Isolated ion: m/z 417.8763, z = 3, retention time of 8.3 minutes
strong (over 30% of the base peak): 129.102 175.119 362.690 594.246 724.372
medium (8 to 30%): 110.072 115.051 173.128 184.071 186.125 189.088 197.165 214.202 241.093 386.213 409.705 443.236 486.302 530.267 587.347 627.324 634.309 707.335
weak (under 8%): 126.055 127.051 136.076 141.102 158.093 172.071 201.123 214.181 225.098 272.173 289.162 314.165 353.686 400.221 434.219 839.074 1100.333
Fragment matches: {"175.12": "y1 +R", "289.16": "y2 +N", "386.21": "y3 +P", "443.24": "y4 +G", "530.27": "y5 +S", "627.32": "y6 +P", "314.17": "y6++", "724.37": "y7 +P", "362.69": "y7++", "115.05": "b2 +GG", "158.09": "y1-NH3", "353.69": "y7-H2O++", "172.07": "int(GN)", "186.13": "int(GK)"}
Candidate: GGNGGGKPPSGPNR
Chance of being right: 99%
Theoretical neutral mass: 1250.6116 Da
Precursor error: -3.6 ppm
Matched intensity: 42%
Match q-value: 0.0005
Protein: Cohesin subunit SA-2 (STAG2, Q8N3U4)
Position in protein: 56-69
Order not fixed by the main ion series: N3-K7

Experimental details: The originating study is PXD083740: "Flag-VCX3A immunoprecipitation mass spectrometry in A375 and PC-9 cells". The specimen is from Homo sapiens. The study identifies proteins associated with VCX3A in the nuclei of A375 melanoma and PC-9 lung adenocarcinoma cells. Cells carrying a doxycycline-inducible 3xFlag-VCX3A construct were grown with or without doxycycline, and the uninduced samples served as matched anti-Flag immunoprecipitation controls. Recorded for this sample: material: nuclear extract; genotype: doxycycline-inducible 3xFlag-VCX3A; extract: anti-Flag immunoprecipitate. enzyme=trypsin. Note that the data were acquired on Q Exactive HF with HCD fragmentation.